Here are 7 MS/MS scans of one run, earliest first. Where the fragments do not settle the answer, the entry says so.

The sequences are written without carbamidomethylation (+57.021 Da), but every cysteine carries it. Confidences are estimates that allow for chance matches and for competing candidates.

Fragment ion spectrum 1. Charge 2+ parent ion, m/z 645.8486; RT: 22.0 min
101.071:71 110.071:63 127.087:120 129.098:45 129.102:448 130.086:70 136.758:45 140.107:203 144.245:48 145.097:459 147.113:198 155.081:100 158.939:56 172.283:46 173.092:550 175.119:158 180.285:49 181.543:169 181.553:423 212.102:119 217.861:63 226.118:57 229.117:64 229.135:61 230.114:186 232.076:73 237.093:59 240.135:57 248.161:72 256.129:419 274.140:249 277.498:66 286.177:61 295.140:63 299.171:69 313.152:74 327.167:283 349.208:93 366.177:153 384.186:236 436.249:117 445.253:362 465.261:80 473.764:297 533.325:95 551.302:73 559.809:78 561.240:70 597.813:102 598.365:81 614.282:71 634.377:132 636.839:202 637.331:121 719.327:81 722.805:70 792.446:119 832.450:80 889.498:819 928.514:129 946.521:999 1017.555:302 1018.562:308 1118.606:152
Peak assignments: [(147.113, "y1+"), (248.161, "y2+"), (349.208, "y3+"), (533.325, "y4+"), (634.377, "y5+"), (792.446, "y7+"), (889.498, "y8+"), (445.253, "y8++"), (946.521, "y9+"), (473.764, "y9++"), (1017.555, "y10+"), (1118.606, "y11+"), (559.809, "y11++"), (173.092, "b2+"), (274.140, "b3+"), (129.102, "y1-H2O+"), (130.086, "y1-NH3+"), (436.249, "y8-H2O++"), (928.514, "y9-H2O+"), (155.081, "b2-H2O+"), (256.129, "b3-H2O+"), (327.167, "b4-H2O+"), (384.186, "b5-H2O+"), (145.097, "a2+"), (636.839, "parent-H2O++"), (637.331, "parent-NH3++"), (212.102, "internal-GPG"), (226.118, "internal-AGP"), (230.114, "internal-TAG"), (286.177, "internal-TK[+56.0262]"), (313.152, "internal-GPGT"), (1018.562, "y10+ isotope")]
Best match: TATAGPGTTK[+56.0262]TTK
Assignment confidence: 90%
Chemical formula: C54H95N15O21 | Theoretical neutral mass: 1289.6827 Da | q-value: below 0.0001

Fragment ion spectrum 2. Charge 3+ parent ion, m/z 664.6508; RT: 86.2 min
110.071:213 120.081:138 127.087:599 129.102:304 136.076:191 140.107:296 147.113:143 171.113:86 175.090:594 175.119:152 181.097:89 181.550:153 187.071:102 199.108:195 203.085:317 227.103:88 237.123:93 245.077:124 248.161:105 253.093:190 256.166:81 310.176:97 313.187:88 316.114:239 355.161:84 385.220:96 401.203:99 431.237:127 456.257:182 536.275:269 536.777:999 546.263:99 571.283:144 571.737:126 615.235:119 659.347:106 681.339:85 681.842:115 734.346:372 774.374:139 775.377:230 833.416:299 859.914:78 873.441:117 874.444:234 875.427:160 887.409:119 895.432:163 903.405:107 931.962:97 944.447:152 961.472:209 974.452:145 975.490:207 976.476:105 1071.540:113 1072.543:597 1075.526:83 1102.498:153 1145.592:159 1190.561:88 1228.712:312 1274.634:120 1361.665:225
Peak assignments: [(147.113, "y1+"), (248.161, "y2+"), (385.220, "y3+"), (456.257, "y4+"), (571.283, "y5+"), (734.346, "y6+"), (833.416, "y7+"), (961.472, "y8+"), (1145.592, "y9+"), (1274.634, "y10+"), (1361.665, "y11+"), (681.339, "y11++"), (859.914, "y14++"), (895.432, "y15++"), (203.085, "b2+"), (129.102, "y1-H2O+"), (944.447, "y8-NH3+"), (175.090, "a2+"), (316.114, "internal-ADE"), (401.203, "internal-SEK[+56.0262]"), (110.071, "Imm-H"), (136.076, "Imm-Y"), (681.842, "y11++ isotope")]
Best match: AMADELSEK[+56.0262]QVYDAHTK
Assignment confidence: 90%
Chemical formula: C85H134N22O31S | Theoretical neutral mass: 1990.9306 Da | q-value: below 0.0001

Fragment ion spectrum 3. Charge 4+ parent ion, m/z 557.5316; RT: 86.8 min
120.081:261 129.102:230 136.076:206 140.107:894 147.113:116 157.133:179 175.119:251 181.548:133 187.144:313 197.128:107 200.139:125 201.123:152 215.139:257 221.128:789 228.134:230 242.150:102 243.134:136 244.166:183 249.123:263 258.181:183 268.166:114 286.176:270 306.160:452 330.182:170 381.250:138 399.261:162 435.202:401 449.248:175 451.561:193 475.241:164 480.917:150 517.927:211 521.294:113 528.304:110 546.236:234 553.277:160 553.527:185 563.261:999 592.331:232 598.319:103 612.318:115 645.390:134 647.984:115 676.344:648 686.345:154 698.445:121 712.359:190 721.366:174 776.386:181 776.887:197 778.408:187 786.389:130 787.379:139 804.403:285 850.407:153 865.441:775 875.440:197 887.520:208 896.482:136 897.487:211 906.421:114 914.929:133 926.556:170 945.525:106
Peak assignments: [(175.119, "y1+"), (306.160, "y2+"), (435.202, "y3+"), (563.261, "y4+"), (676.344, "y5+"), (804.403, "y6+"), (875.440, "y7+"), (721.366, "y12++"), (850.407, "y14++"), (914.929, "y15++"), (647.984, "y16+++"), (286.176, "b2+"), (399.261, "b3+"), (528.304, "b4+"), (786.389, "b6+"), (612.318, "b10++"), (451.561, "b11+++"), (712.359, "b12++"), (475.241, "b12+++"), (776.386, "b13++"), (517.927, "b13+++"), (546.236, "y4-NH3+"), (787.379, "y6-NH3+"), (776.887, "y13-H2O++"), (906.421, "y15-NH3++"), (268.166, "b2-H2O+"), (381.250, "b3-H2O+"), (157.133, "a1+"), (258.181, "a2+"), (553.277, "parent-NH3++++"), (187.144, "internal-TL-CO"), (197.128, "internal-TL-H2O"), (200.139, "internal-AK"), (215.139, "internal-TL"), (242.150, "internal-QI"), (243.134, "internal-LE"), (553.527, "parent-NH3++++ isotope")]
Best match: K[+56.0262]TLEEEAKTHEAQIQEMR
Assignment confidence: 65%
Next best: [+56.0262]-KTLEEEAKTHEAQIQEMR 20%
Too few site-determining ions to place the modification firmly.

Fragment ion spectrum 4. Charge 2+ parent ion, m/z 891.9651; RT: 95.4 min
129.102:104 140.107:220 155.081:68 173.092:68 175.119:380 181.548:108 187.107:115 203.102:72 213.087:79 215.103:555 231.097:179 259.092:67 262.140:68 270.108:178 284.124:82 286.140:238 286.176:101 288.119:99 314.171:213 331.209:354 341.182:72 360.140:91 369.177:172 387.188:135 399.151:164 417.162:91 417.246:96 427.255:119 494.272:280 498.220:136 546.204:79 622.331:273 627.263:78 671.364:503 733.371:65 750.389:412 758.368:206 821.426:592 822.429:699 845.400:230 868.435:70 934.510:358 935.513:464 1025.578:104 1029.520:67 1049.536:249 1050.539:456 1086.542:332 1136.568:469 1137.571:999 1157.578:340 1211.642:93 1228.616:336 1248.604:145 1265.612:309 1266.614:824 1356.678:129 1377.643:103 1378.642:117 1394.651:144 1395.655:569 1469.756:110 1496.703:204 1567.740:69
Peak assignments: [(175.119, "y1+"), (417.246, "y3+"), (758.368, "y6+"), (845.400, "y7+"), (1029.520, "y8+"), (1086.542, "y9+"), (1157.578, "y10+"), (1228.616, "y11+"), (1356.678, "y12+"), (1469.756, "y13+"), (314.171, "b2+"), (427.255, "b3+"), (286.176, "a2+")]
Best match: K[+56.0262]ELQAAGK[+56.0262]SPEDLER
Assignment confidence: 85%
Chemical formula: C76H127N21O28 | Theoretical neutral mass: 1781.9159 Da | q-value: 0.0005

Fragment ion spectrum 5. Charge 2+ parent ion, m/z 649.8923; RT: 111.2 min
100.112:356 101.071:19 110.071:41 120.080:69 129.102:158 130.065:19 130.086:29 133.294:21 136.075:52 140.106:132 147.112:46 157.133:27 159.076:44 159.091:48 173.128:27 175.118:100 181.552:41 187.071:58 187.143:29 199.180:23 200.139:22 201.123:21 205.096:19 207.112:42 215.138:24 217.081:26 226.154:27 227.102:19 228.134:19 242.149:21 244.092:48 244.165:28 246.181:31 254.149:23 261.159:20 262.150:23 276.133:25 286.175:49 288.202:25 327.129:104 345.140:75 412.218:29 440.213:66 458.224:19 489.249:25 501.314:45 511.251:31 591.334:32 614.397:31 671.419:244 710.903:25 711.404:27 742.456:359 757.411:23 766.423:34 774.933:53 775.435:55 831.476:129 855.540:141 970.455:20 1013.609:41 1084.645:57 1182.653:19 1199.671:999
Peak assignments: no ion series assigned
Best match: unassigned

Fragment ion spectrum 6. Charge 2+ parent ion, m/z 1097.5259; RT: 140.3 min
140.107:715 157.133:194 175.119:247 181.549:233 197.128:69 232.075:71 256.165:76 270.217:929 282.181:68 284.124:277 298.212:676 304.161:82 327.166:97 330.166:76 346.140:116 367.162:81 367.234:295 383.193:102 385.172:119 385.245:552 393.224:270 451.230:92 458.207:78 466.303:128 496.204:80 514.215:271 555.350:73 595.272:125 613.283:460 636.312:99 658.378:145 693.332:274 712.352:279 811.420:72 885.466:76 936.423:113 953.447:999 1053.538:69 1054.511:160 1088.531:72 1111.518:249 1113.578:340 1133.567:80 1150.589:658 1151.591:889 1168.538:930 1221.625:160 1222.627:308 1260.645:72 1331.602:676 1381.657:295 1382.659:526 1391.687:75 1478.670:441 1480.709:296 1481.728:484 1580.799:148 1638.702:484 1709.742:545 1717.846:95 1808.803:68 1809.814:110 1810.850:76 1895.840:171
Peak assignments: [(175.119, "y1+"), (304.161, "y2+"), (451.230, "y3+"), (636.312, "y5+"), (693.332, "y6+"), (953.447, "y8+"), (1111.518, "y10+"), (1168.538, "y11+"), (1331.602, "y12+"), (1478.670, "y13+"), (1638.702, "y14+"), (1709.742, "y15+"), (1808.803, "y16+"), (1895.840, "y17+"), (298.212, "b2+"), (385.245, "b3+"), (555.350, "b5+"), (936.423, "y8-NH3+"), (367.234, "b3-H2O+"), (466.303, "b4-H2O+"), (157.133, "a1+"), (270.217, "a2+"), (232.075, "internal-AC"), (1809.814, "y16+ isotope")]
Best match: K[+56.0262]LSVACFYGGTPYGGQFER with an M+1 precursor
Assignment confidence: 65%
Next best: [+56.0262]-KLSVACFYGGTPYGGQFER with an M+1 precursor 10%
Too few site-determining ions to place the modification firmly.

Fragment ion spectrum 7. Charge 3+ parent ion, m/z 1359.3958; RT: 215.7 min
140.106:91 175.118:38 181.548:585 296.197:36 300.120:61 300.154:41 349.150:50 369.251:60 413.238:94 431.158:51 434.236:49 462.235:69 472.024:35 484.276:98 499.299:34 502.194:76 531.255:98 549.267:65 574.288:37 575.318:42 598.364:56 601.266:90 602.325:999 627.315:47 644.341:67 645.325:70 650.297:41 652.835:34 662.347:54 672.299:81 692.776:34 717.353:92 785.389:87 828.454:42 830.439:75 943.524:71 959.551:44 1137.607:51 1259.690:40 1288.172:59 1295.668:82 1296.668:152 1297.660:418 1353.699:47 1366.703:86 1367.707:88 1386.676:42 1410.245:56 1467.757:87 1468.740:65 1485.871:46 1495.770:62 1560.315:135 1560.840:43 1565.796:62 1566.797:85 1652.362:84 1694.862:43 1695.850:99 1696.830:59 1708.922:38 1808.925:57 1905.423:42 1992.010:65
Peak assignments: [(175.118, "y1+"), (434.236, "y4+"), (602.325, "y6+"), (717.353, "y7+"), (830.439, "y8+"), (943.524, "y9+"), (1137.607, "y11+"), (1295.668, "y13+"), (1366.703, "y14+"), (1565.796, "y16+"), (1694.862, "y17+"), (1296.668, "y26++"), (662.347, "b6+"), (959.551, "b8+"), (296.197, "b3-H2O+"), (574.288, "b5-NH3+"), (644.341, "b6-H2O+"), (645.325, "b6-NH3+"), (1353.699, "parent-NH3+++"), (300.120, "internal-PSD"), (349.150, "internal-YNA"), (369.251, "internal-ALK[+56.0262]"), (413.238, "internal-K[+56.0262]DL"), (431.158, "internal-PSDM"), (462.235, "internal-IYNA"), (484.276, "internal-K[+56.0262]K[+56.0262]D"), (502.194, "internal-PSDMA"), (601.266, "internal-PSDMAV"), (1367.707, "y14+ isotope"), (1566.797, "y16+ isotope")]
Best match: LSIYNALK[+56.0262]K[+56.0262]DLLPSDMAVALLEAQAGTGHIIDPATSAR
Assignment confidence: 40%

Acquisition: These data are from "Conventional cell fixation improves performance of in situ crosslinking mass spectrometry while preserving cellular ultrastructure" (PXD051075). The study's record names Escherichia coli and Homo sapiens. The sample: strain: A549; material: cells; treatment: 4% formaldehyde fixation; dose: 1 mM labeling reagent; time: 30 min labeling; medium: Ham's F-12K with 10% FBS. Proteins were subjected to digestion with trypsin. Note that the data were acquired on Orbitrap Eclipse with HCD fragmentation.